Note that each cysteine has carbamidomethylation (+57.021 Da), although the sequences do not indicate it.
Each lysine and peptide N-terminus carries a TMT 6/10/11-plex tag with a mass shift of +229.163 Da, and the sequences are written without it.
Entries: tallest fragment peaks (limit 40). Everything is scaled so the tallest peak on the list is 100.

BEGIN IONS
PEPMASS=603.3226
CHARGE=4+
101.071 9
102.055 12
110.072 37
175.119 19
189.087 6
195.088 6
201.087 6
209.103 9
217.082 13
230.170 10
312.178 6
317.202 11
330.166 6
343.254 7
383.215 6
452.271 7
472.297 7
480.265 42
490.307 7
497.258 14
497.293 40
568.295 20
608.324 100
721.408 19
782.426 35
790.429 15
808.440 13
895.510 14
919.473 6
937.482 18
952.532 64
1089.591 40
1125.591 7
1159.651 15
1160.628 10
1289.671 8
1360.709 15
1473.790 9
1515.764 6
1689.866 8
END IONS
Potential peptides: {"SYQLSELAEAHGITLANAHR": "confident, 99%"}
Modifications: only the fixed ones | Share of listed intensity explained: 88% | Bond coverage: 18 of 19 | Protein match: 3'-5' exonuclease DinG (dinG, Q99U34) | Position in protein: 131-150 | Taxon: Staphylococcus aureus | Residues the ladder does not order: T14-L15
Assignments: 101.071: immonium Q, 102.055: immonium E, 110.072: immonium H, 175.119: y1, 189.087: int(SE-CO), 195.088: int(HG), 201.087: int(AE), 209.103: int(AH), 217.082: int(SE), 230.170: intact tag, 312.178: y2, 317.202: b1, 330.166: int(LSE), 383.215: y3, 452.271: a2, 480.265: b2, 497.258: y4, 568.295: y5, 608.324: b3, 721.408: b4, 782.426: y7, 790.429: b5-H2O, 808.440: b5, 895.510: y8, 919.473: b6-H2O, 937.482: b6, 952.532: y9, 1089.591: y10, 1160.628: y11, 1289.671: y12, 1360.709: y13, 1473.790: y14, 1515.764: b12, 1689.866: y16

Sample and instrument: The specimen is from Staphylococcus aureus. Two-dimensional thermal proteome profiling (temperature and ticagrelor concentration) was used to find proteins whose stability or abundance changes when Staphylococcus aureus lysate or live cells are exposed to the antiplatelet drug ticagrelor. This was part of a study of drug combinations in Gram-positive bacteria, where ticagrelor synergised with cationic antibiotics. Conditions of this sample: tmt mix: ticagrelor doses and temperatures (2D thermal proteome profiling). Digestion was done with trypsin. MS used: Q Exactive.